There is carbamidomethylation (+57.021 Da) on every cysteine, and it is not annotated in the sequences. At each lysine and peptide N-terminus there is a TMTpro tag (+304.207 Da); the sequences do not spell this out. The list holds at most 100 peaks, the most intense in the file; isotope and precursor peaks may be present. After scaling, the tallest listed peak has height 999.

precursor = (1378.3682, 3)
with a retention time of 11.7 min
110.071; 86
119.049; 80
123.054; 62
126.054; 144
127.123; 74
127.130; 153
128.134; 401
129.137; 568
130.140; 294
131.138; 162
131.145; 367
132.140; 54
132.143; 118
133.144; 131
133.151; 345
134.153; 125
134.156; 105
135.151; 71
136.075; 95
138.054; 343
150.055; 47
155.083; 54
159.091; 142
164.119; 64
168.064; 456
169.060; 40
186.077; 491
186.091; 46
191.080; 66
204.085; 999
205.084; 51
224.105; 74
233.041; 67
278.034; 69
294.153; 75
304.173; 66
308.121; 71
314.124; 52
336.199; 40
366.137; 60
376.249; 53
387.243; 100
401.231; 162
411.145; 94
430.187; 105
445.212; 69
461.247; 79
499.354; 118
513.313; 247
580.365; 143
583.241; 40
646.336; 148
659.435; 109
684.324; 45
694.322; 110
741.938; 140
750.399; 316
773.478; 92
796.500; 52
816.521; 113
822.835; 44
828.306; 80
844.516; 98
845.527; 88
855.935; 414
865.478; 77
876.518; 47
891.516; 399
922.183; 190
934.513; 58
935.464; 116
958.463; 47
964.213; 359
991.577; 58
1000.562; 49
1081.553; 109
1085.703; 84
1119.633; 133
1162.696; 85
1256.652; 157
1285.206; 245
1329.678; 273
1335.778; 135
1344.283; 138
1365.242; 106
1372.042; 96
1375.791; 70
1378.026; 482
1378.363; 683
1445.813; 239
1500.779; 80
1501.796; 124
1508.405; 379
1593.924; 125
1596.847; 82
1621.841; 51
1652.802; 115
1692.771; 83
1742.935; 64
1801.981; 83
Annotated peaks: 513.31: y5 | 796.50: y8 | 1375.79: y14 | 659.44: b3 | 773.48: b4 | 844.52: b5 | 1119.63: y22-NH3++ | 816.52: a5 | 138.05: oxonium HexNAc fragment | 168.06: oxonium HexNAc-2H2O | 186.08: oxonium HexNAc-H2O | 204.09: oxonium HexNAc | 366.14: oxonium HexHexNAc | 964.21: Y1+++ | 1344.28: Y0++ | 1445.81: Y1++ | 1378.03: precursor+++ | 294.15: internal VGH | 110.07: imm. H | 127.12: reporter | 127.13: reporter | 128.13: reporter | 129.14: reporter | 130.14: reporter | 131.14: reporter | 131.15: reporter | 132.14: reporter | 132.14: reporter | 133.14: reporter | 133.15: reporter | 134.15: reporter | 134.16: reporter | 135.15: reporter | 845.53: b5 M+1 | 1378.36: precursor+++ M+1
Peptide candidates:
- QLINALQINNTAVGHALVLPAGR carrying about 1445 Da of N-glycan of unsettled composition, taking the precursor as the M+1 isotope peak | fairly high, 90%

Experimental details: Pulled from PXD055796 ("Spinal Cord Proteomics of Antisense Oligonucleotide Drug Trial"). Taxon: Homo sapiens. Experimental condition: run type: fraction series; material: spinal cord tissue; extract: high-pH reversed-phase peptide fraction; fraction: 25. Cleavage enzyme: trypsin. Spectra were acquired by HCD fragmentation; the instrument was Orbitrap Astral.